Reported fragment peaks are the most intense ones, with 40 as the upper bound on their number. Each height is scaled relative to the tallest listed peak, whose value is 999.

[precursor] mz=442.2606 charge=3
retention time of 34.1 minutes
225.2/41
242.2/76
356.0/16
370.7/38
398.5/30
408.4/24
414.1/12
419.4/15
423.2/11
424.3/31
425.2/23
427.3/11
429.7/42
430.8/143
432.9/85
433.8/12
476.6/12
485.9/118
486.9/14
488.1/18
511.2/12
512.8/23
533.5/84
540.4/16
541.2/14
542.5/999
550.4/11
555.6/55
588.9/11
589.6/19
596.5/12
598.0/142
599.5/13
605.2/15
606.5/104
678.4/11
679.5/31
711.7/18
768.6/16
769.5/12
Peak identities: 542.5 = y9 2+, 485.9 = y8 2+, 606.5 = y10 2+, 533.5 = y9-H2O 2+, 242.2 = b2, 225.2 = b2-NH3
Best candidate: LQIRPQTALER, firm, 99%
Formula: C57H101N19O17; Theoretical neutral mass: 1323.7623 Da; Mass error: -1.7 ppm; Backbone bonds with an ion: 3 of 10

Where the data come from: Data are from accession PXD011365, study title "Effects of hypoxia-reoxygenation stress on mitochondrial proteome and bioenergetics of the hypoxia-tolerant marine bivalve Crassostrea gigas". The sample material stems from Magallana gigas. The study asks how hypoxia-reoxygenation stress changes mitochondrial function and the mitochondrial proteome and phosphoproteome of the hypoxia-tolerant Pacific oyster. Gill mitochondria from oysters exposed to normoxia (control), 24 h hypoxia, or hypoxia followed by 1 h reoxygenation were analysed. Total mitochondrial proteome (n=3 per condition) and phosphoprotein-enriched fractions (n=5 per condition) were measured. Recorded for this sample: material: gill mitochondria. Digestion of the proteins employed trypsin. The experiment used CID for fragmentation. Fragments were measured at unit resolution, so match them within 0.5 m/z.